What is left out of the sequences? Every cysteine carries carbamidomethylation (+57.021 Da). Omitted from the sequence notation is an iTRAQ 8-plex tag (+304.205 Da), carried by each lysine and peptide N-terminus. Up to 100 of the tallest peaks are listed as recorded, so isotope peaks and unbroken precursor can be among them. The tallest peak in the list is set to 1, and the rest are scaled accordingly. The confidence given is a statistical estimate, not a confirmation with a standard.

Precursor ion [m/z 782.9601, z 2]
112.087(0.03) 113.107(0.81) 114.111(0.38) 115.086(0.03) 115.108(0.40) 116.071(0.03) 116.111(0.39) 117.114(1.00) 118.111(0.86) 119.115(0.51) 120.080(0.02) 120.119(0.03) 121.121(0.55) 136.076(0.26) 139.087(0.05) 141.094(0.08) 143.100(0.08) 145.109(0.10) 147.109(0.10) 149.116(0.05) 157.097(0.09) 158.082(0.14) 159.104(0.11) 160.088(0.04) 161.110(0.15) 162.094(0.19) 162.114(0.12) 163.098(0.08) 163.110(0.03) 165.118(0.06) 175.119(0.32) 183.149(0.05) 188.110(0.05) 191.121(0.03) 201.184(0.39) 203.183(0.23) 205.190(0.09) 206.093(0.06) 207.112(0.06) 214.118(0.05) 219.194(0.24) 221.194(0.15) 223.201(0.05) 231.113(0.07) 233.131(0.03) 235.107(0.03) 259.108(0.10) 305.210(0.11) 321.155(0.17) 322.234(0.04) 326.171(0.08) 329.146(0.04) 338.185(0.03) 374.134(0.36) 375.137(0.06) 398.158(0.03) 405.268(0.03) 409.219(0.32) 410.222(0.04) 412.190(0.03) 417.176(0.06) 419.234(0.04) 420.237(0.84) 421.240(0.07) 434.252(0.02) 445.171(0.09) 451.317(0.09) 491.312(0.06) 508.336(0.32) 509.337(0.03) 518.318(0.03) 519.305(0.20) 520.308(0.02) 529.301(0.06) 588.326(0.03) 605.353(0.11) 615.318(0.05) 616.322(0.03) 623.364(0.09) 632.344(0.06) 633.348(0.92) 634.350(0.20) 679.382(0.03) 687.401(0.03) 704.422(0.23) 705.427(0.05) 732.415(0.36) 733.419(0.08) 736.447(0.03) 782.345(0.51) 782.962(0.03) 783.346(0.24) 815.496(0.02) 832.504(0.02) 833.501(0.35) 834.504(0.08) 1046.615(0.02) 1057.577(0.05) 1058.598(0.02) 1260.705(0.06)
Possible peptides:
1. DVNVPLDGK, 99%
Modifications: only the fixed ones; Formula: C55[13C]14H117N17[15N]2O21; Calculated monoisotopic mass: 1563.9082 Da; Mass error: -1.6 ppm; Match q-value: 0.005; From protein: Phosphoglycerate kinase (PGK1, Q9M7P7); Protein positions: 64-72; Organism: Phaeodactylum tricornutum; Observed mass: 1563.906 Da; Residues the ladder does not order: none
Fragment assignments: 117.11 [reporter ion]; 633.35 [b3]; 118.11 [reporter ion]; 420.24 [b1]; 113.11 [reporter ion]; 121.12 [reporter ion]; 119.12 [reporter ion]; 115.11 [reporter ion]; 116.11 [reporter ion]; 114.11 [reporter ion]; 732.42 [b4]; 833.50 [y5]; 508.34 [y2]; 704.42 [a4]; 519.31 [b2]; 634.35 [b3+i]; 605.35 [a3]; 305.21 [intact tag]; 623.36 [y3]; 451.32 [y1]; 733.42 [b4+i]; 834.50 [y5+i]; 326.17 [int(PLD)]; 421.24 [b1+i]; 491.31 [a2]; 705.43 [a4+i]; 1057.58 [b7]; 509.34 [y2+i]; 736.45 [y4]; 782.96 [precursor(2+)]; 120.12 [reporter ion]; 520.31 [b2+i]; 815.50 [y5-H2O]; 1046.62 [y7]

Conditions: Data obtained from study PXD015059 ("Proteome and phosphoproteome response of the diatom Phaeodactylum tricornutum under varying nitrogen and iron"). Source organism: Phaeodactylum tricornutum. Sample details: material: cells. Protein digestion was performed with trypsin. The measurements were made on LTQ Orbitrap Velos.